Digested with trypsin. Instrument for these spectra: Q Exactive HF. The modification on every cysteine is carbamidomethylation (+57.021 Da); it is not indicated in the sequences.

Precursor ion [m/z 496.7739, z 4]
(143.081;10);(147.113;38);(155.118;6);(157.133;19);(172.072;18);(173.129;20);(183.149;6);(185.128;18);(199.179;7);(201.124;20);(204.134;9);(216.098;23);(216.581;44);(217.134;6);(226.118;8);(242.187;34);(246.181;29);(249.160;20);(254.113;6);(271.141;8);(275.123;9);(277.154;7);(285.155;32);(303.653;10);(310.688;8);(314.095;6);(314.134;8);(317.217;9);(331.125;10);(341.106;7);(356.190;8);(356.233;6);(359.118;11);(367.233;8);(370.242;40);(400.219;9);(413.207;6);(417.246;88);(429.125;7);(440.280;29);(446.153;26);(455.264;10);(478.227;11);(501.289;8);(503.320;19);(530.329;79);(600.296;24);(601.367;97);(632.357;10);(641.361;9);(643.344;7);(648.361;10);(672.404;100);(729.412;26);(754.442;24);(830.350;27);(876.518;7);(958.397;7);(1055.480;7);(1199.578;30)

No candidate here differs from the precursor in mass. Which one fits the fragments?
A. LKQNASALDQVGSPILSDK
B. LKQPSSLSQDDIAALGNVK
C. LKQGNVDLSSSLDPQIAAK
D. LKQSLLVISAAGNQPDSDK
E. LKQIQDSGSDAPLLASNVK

Final answer: B, LKQPSSLSQDDIAALGNVK. Count of matched b and y ions: 4 for A, 12 for B, 4 for C, 3 for D and 4 for E.

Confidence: almost certain
Annotated peaks: 672.404 [y7], 601.367 [y6], 417.246 [y4], 530.329 [y5], 370.242 [b3], 147.113 [y1], 242.187 [b2], 285.155 [internal LGN], 1199.578 [b11], 246.181 [y2], 446.153 [internal SQDD], 754.442 [b7], 600.296 [b11 2+], 216.098 [internal SQ], 173.129 [internal SL-CO], 201.124 [internal SL], 157.133 [internal IA-CO], 185.128 [internal IA], 172.072 [internal GN], 359.118 [internal QDD], 143.081 [internal AA], 331.125 [internal SQD], 400.219 [y4-NH3], 641.361 [b6], 356.190 [internal ALGN], 271.141 [internal GNV], 226.118 [internal QP]